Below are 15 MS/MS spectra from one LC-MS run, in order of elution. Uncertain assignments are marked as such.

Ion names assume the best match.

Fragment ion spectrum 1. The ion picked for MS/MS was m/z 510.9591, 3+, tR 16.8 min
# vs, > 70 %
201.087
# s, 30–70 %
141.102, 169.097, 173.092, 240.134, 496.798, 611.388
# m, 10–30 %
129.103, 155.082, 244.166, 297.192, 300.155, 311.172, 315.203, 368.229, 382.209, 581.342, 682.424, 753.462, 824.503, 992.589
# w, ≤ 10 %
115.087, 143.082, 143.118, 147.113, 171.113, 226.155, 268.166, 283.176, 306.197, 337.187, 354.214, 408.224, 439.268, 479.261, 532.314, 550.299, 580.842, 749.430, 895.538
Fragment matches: 147.113 [y1 +K]; 244.166 [y2 +P]; 315.203 [y3 +A]; 611.388 [y6 +PAK]; 306.197 [y6^2]; 682.424 [y7 +A]; 753.462 [y8 +A]; 824.503 [y9 +A]; 895.538 [y10 +A]; 992.589 [y11 +P]; 496.798 [y11^2]; 532.314 [y12^2 +A]; 580.842 [y13^2 +P]; 201.087 [b2 +AE]; 300.155 [b3 +V]; 129.103 [y1-H2O]; 226.155 [y2-H2O]; 297.192 [y3-H2O]; 173.092 [a2]; 115.087 [int. AA-CO]; 141.102 [int. AP-CO]; 143.082 [int. AA]; 143.118 [int. VA-CO]; 169.097 [int. AP]; 171.113 [int. VA]; 240.134 [int. APA]; 268.166 [int. VAP]; 311.172 [int. APAA]; 337.187 [int. APAP]; 368.229 [int. APAK]; 382.209 [int. PAAAA]; 408.224 [int. PAPAA]; 479.261 [int. PAPAAA]
Peptide call: AEVAPAPAAAAPAKAPK
Match confidence: very strong
Also possible: none
Modified residues: none
Molecular formula: C69H115N19O20
Precursor error: -0.7 ppm
Observed mass: 1529.855 Da

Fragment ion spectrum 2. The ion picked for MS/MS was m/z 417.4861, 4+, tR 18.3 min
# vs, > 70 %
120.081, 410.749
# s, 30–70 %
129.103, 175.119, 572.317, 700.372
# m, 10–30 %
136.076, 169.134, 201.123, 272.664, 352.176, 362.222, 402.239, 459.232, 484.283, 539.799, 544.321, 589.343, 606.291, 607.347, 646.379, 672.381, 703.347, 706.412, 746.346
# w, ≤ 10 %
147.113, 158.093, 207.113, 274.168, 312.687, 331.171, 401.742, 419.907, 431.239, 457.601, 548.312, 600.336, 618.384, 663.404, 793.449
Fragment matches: 175.119 [y1 +R]; 312.687 [y5^2]; 362.222 [y6^2 +V]; 410.749 [y7^2 +P]; 274.168 [y7^3]; 484.283 [y8^2 +F]; 548.312 [y9^2 +Q]; 331.171 [b3 +SSR]; 459.232 [b5 +AG]; 572.317 [b6 +L]; 700.372 [b7 +Q]; 158.093 [y1-NH3]; 607.347 [y5-NH3]; 706.412 [y6-NH3]; 402.239 [y7-NH3^2]; 539.799 [y9-NH3^2]; 431.239 [a5]; 544.321 [a6]; 672.381 [a7]; 646.379 [int. PVGRVH]; 120.081 [imm F]
Peptide call: SSRAGLQFPVGRVHR
Match confidence: very strong
Also possible: none
Modified residues: none
Molecular formula: C72H119N27O19
Precursor error: -1.4 ppm
Observed mass: 1665.915 Da

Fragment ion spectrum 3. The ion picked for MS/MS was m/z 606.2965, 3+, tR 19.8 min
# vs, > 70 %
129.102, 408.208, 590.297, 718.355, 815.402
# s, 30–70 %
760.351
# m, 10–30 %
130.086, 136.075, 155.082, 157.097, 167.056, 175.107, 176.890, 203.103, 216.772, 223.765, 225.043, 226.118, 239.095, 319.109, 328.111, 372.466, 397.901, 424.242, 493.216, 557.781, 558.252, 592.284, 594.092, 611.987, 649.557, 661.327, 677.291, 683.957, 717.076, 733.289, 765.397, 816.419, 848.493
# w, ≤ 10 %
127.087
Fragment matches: 590.297 [y6]; 661.327 [y7 +A]; 718.355 [y8 +G]; 815.402 [y9 +P]; 408.208 [y9^2]; 203.103 [b2 +TT]; 760.351 [b7]; 129.102 [y1-H2O]; 130.086 [y1-NH3]; 175.107 [a2]; 127.087 [int. PG-CO]; 155.082 [int. PG]; 226.118 [int. PGA]
Peptide call: TTAKDQDLEPGAPSMGAK
Match confidence: strong
Also possible: none
Modified residues: none
Molecular formula: C75H125N21O29S
Precursor error: +0.2 ppm
Observed mass: 1815.868 Da

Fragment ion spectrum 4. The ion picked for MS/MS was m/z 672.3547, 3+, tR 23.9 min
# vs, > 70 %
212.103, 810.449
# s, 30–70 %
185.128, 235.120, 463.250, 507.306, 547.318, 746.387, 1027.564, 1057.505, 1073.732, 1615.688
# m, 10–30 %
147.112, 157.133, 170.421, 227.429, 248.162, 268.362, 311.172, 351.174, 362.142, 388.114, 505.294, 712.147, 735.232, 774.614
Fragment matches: 147.112 [y1 +K]; 248.162 [y2 +T]; 463.250 [y5 +GAS]; 810.449 [y8 +PHL]; 1057.505 [y10 +SC(cam)]; 185.128 [b2 +AL]; 746.387 [b7]; 1027.564 [b10-H2O]; 157.133 [a2]; 212.103 [int. PN]; 235.120 [int. HP]; 311.172 [int. PNV]; 351.174 [int. VNH]
Peptide call: ALVNHPNVISC(cam)PHLGASTK
Match confidence: strong
Also possible: none
Modified residues: carbamidomethylation on C11
Molecular formula: C87H143N27O26S
Precursor error: +0.2 ppm
Observed mass: 2014.042 Da

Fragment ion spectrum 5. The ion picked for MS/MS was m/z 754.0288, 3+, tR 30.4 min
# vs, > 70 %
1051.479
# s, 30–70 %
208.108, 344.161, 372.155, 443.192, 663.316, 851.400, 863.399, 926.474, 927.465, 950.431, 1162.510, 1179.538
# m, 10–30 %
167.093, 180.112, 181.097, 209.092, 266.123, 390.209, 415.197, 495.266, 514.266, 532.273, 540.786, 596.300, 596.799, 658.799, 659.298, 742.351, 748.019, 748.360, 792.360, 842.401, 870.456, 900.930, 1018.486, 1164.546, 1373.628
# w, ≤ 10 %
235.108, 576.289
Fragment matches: 390.209 [y4]; 576.289 [y5 +W]; 663.316 [y6 +S]; 792.360 [y7 +E]; 863.399 [y8 +A]; 950.431 [y9 +S]; 1051.479 [y10 +T]; 1179.538 [y11 +Q]; 658.799 [y12^2 +H]; 1373.628 [y13 +G]; 851.400 [y17^2]; 900.930 [y18^2 +V]; 1162.510 [y11-NH3]; 842.401 [y17-H2O^2]; 208.108 [b2-H2O]; 209.092 [b2-NH3]; 372.155 [b3-NH3]; 443.192 [b4-NH3]; 926.474 [b10-H2O]; 927.465 [b10-NH3]; 532.273 [b11-H2O^2]; 596.300 [b12-H2O^2]; 748.019 [prec-H2O^3]; 748.360 [prec-NH3^3]; 235.108 [int. YA]; 266.123 [int. HQ]; 596.799 [b12-H2O^2 iso1]; 659.298 [y12^2 iso1]
Peptide call: QPYAVSGLAGHQTSAESWGTGR
Match confidence: very strong
Also possible: none
Modified residues: none
Molecular formula: C97H146N30O33
Precursor error: -1.0 ppm
Observed mass: 2259.065 Da

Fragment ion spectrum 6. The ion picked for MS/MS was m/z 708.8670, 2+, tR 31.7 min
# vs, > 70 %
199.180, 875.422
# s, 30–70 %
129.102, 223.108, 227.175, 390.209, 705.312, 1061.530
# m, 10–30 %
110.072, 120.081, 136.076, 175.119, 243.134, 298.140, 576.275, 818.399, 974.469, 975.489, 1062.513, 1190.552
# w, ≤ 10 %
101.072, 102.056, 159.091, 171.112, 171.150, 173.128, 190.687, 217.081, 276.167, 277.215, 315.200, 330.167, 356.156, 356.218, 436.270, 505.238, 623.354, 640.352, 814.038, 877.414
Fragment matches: 175.119 [y1 +R]; 276.167 [y2 +T]; 390.209 [y3 +N]; 505.238 [y4 +D]; 576.275 [y5 +A]; 705.312 [y6 +E]; 818.399 [y7 +I]; 875.422 [y8 +G]; 1061.530 [y10 +SV]; 227.175 [b2 +IL]; 356.218 [b3 +E]; 199.180 [a2]; 171.112 [int. GI]; 217.081 [int. ES]; 243.134 [int. LE]; 330.167 [int. LES]; 102.056 [imm E]
Peptide call: ILESVGIEADNTR
Match confidence: very strong
Also possible: none
Modified residues: none
Molecular formula: C59H101N17O23
Precursor error: -4.4 ppm
Observed mass: 1415.719 Da

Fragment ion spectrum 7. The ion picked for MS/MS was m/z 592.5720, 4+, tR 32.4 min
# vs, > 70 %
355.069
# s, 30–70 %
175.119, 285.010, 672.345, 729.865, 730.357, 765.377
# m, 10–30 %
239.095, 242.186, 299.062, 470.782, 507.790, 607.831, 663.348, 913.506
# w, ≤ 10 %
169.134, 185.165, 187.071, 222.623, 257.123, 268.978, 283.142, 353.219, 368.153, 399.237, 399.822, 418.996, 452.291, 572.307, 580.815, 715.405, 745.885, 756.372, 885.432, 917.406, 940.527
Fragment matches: 175.119 [y1 +R]; 507.790 [y8^2]; 572.307 [y9^2 +E]; 607.831 [y10^2 +A]; 672.345 [y11^2 +E]; 729.865 [y12^2 +D]; 765.377 [y13^2 +A]; 242.186 [b2 +IK]; 399.237 [y3-NH3]; 663.348 [y11-H2O^2]; 756.372 [y13-H2O^2]; 187.071 [int. AD]; 257.123 [int. QQ]
Peptide call: IKVLQQQADEAEERAEILQR
Match confidence: weak
Also possible: IKVLQQQADEAEERAELLQR, weak
Mass alone cannot separate the I and L versions.
Observed mass: 2366.259 Da

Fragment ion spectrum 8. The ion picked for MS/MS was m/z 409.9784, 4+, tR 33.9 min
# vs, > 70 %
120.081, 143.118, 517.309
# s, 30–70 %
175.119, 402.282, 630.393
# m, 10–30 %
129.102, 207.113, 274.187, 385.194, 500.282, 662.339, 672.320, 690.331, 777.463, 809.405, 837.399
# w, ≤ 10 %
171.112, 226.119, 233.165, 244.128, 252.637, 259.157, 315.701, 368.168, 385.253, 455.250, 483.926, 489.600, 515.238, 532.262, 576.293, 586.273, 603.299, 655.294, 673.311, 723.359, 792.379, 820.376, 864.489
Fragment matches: 175.119 [y1 +R]; 274.187 [y2 +V]; 402.282 [y3 +K]; 517.309 [y4 +D]; 259.157 [y4^2]; 630.393 [y5 +I]; 315.701 [y5^2]; 777.463 [y6 +F]; 864.489 [y7 +S]; 489.600 [y12^3]; 171.112 [b2 +GL]; 385.253 [y3-NH3]; 500.282 [y4-NH3]; 143.118 [a2]; 244.128 [int. DK]; 385.194 [int. NNR]; 532.262 [int. NNRF]; 120.081 [imm F]
Peptide call: GLNNRFASFIDKVR
Match confidence: very strong
Also possible: none
Modified residues: none
Molecular formula: C73H117N23O20
Precursor error: -0.0 ppm
Observed mass: 1635.884 Da

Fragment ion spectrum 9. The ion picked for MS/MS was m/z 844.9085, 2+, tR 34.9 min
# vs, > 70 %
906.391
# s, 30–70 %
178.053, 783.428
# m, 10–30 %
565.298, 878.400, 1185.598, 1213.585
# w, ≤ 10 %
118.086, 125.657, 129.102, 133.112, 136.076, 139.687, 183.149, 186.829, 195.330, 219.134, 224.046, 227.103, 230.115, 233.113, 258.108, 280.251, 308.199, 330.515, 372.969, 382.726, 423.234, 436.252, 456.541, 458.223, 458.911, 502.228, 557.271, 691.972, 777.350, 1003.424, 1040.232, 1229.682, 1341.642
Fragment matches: 118.086 [y1 +V]; 219.134 [y2 +T]; 783.428 [y7]; 557.271 [b5]; 777.350 [b7 +GY]; 906.391 [b8 +E]; 502.228 [b9^2 +P]; 1213.585 [b11 +PI]; 1341.642 [b12 +Q]; 458.223 [y4-H2O]; 878.400 [a8]; 1185.598 [a11]; 227.103 [int. EP]; 230.115 [int. QE-CO]; 258.108 [int. QE]; 308.199 [int. PPI]; 565.298 [int. PPIQE]; 136.076 [imm Y]
Peptide call: VDRADGYEPPIQETV
Match confidence: very strong
Also possible: none
Modified residues: none
Molecular formula: C73H113N19O27
Precursor error: -1.7 ppm
Observed mass: 1687.802 Da

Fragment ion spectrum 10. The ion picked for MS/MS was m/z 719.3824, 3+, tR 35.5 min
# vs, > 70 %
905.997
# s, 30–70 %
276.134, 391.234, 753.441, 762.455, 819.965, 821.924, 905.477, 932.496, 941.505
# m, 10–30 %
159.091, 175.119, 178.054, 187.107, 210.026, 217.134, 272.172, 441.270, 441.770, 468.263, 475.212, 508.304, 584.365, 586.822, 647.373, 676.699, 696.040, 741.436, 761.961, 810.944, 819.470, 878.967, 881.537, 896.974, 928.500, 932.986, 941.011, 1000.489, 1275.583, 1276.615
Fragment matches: 175.119 [y1 +R]; 272.172 [y2 +P]; 584.365 [y5 +VGR]; 881.537 [y8 +PSI]; 441.270 [y8^2]; 761.961 [y14^2]; 819.470 [y15^2 +D]; 905.477 [y17^2 +GD]; 941.011 [y18^2 +A]; 676.699 [y19^3 +F]; 276.134 [b3 +AGF]; 468.263 [y4-NH3]; 753.441 [y14-NH3^2]; 810.944 [y15-NH3^2]; 896.974 [y17-NH3^2]; 932.496 [y18-NH3^2]; 441.770 [y8^2 iso1]
Peptide call: AGFAGDDAPRAVFPSIVGRPR
Match confidence: strong
Also possible: none
Modified residues: none
Molecular formula: C96H150N30O27
Precursor error: -1.5 ppm
Observed mass: 2155.125 Da

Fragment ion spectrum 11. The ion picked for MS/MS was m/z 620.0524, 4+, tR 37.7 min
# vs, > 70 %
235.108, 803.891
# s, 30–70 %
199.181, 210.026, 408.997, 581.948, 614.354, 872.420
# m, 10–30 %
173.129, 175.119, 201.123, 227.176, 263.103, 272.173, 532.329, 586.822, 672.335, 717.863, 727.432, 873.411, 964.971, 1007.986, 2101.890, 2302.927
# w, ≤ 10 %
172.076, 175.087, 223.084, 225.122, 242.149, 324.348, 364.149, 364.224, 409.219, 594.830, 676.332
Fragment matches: 175.119 [y1 +R]; 532.329 [y4 +LIM]; 594.830 [y9^2]; 717.863 [y11^2 +MD]; 803.891 [y13^2 +GD]; 872.420 [y14^2 +H]; 581.948 [y14^3]; 1007.986 [y17^2 +SAL]; 672.335 [y17^3]; 263.103 [b2 +DF]; 364.149 [b3 +T]; 235.108 [a2]; 173.129 [int. TV-CO]; 199.181 [int. LI-CO]; 201.123 [int. TV]; 227.176 [int. LI]; 409.219 [int. SALH]
Peptide call: DFTVSALHGDMDQKERDLIMR
Match confidence: strong
Also possible: none
Modified residues: none
Molecular formula: C104H169N31O35S2
Precursor error: -1.4 ppm
Observed mass: 2476.180 Da

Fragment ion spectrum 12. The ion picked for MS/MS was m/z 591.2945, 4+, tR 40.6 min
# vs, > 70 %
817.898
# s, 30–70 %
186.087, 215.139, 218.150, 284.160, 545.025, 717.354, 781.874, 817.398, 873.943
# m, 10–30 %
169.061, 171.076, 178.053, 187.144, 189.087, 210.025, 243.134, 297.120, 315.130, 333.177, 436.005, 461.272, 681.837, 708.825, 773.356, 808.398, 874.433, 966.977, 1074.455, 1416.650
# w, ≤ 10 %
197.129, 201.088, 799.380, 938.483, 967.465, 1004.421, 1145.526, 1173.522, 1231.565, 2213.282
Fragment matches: 218.150 [y2 +AK]; 333.177 [y3 +D]; 461.272 [y4 +K]; 681.837 [y12^2]; 717.354 [y13^2 +A]; 781.874 [y14^2 +E]; 817.398 [y15^2 +A]; 873.943 [y16^2 +I]; 189.087 [b2 +ST]; 874.433 [y8-NH3]; 808.398 [y15-H2O^2]; 171.076 [b2-H2O]; 284.160 [b3-H2O]; 186.087 [int. GQ]; 187.144 [int. TL-CO]; 197.129 [int. TL-H2O]; 201.088 [int. AE]; 215.139 [int. TL]; 243.134 [int. LE]; 297.120 [int. EGQ-H2O]; 315.130 [int. EGQ]; 817.898 [y15^2 iso1]
Peptide call: STLEGQIAEAEERGEMAVKDAK
Match confidence: strong
Also possible: none
Modified residues: none
Molecular formula: C97H164N28O38S
Precursor error: +0.3 ppm
Observed mass: 2361.149 Da

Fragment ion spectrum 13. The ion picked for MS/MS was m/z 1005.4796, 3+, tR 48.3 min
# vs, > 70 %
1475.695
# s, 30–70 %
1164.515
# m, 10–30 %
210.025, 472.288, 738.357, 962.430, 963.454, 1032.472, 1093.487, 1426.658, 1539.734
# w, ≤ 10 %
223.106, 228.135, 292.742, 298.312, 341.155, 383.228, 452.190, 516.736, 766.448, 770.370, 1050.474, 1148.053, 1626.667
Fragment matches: 472.288 [y4]; 962.430 [y8]; 1093.487 [y9 +M]; 1164.515 [y10 +A]; 1475.695 [y13 +PTI]; 738.357 [y13^2]; 452.190 [b4]; 963.454 [b9]; 1050.474 [b10 +S]; 1426.658 [b13 +YVN]; 1539.734 [b14 +I]; 770.370 [b14^2]; 228.135 [y4-NH3^2]; 1032.472 [b10-H2O]; 516.736 [b10-H2O^2]; 383.228 [int. PTIA]
Peptide call: ADHQPLTEASYVNIPTIAMC(cam)NTDSPLR
Match confidence: strong
Also possible: none
Modified residues: carbamidomethylation on C20
Molecular formula: C128H204N36O44S2
Precursor error: -3.4 ppm
Observed mass: 3013.417 Da

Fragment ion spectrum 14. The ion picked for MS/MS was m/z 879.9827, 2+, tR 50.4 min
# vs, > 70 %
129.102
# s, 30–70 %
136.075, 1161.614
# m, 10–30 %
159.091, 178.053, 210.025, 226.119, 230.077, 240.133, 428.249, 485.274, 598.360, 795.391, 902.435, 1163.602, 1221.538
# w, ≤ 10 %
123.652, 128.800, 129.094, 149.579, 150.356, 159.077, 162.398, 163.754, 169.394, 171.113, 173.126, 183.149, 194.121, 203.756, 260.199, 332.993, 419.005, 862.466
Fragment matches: 260.199 [y2 +KL]; 1161.614 [y10]; 171.113 [b2 +GL]; 428.249 [b4 +KE]; 485.274 [b5 +G]; 598.360 [b6 +I]; 136.075 [imm Y]
Peptide call: GLKEGIPALDNYLDKL
Match confidence: strong
Also possible: none
Modified residues: none
Molecular formula: C80H131N19O25
Precursor error: -3.1 ppm
Observed mass: 1757.951 Da

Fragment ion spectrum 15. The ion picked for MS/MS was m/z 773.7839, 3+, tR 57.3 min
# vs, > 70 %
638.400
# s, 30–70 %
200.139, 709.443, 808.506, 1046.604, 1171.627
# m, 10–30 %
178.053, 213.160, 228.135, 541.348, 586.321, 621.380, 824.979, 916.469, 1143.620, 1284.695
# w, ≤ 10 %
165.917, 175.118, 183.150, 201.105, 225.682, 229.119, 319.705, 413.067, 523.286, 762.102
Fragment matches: 541.348 [y5]; 638.400 [y6 +P]; 319.705 [y6^2]; 709.443 [y7 +A]; 808.506 [y8 +V]; 1046.604 [y20^2]; 228.135 [b2 +NI]; 621.380 [y6-NH3]; 200.139 [a2]; 213.160 [int. VL]
Peptide call: NIPMLFVRGDGVVLVAPPLRVG
Match confidence: strong
Also possible: none
Modified residues: none
Molecular formula: C107H179N29O26S
Precursor error: +0.1 ppm
Observed mass: 2318.330 Da

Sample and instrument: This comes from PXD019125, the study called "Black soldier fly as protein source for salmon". Species of origin: Salmo salar. Sample details: material: skin mucus; time: 7 weeks of feeding. Proteins were subjected to digestion with trypsin. Note that the data were acquired on Q Exactive with HCD fragmentation.